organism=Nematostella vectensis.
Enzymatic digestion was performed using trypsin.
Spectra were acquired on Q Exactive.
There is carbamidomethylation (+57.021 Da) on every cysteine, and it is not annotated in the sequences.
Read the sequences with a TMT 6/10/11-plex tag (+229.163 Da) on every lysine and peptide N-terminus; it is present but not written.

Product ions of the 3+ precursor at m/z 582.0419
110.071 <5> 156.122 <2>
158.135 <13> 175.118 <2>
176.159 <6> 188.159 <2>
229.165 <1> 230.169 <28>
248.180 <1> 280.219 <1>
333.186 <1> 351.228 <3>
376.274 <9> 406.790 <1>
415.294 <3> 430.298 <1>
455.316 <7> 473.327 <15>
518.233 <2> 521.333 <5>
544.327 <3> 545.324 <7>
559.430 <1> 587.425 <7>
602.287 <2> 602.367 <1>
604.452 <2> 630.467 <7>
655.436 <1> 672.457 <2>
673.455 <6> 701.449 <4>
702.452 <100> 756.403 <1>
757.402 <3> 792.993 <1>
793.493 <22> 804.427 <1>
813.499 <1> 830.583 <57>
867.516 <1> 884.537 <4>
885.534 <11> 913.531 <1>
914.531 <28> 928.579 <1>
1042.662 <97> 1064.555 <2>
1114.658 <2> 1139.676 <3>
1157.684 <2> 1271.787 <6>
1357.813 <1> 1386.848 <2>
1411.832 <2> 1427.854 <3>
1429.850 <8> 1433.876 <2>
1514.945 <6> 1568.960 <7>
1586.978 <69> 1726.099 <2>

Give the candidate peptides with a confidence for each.
KDPDKPK, probability 99%

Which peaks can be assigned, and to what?
ion	m/z
b2	702.45
y5	1042.66
y3	830.58
b4	914.53
tag ion	230.17
y2	473.33
y1	376.27
y2-H2O	455.32
b1	587.43
b5	1271.79
y6-H2O	1139.68
y6	1157.68
a1	559.43
y4-NH3	928.58

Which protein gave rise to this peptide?
HMG box domain-containing protein (NEMVEDRAFT_v1g185184, A7S3C7), residues 140 to 146.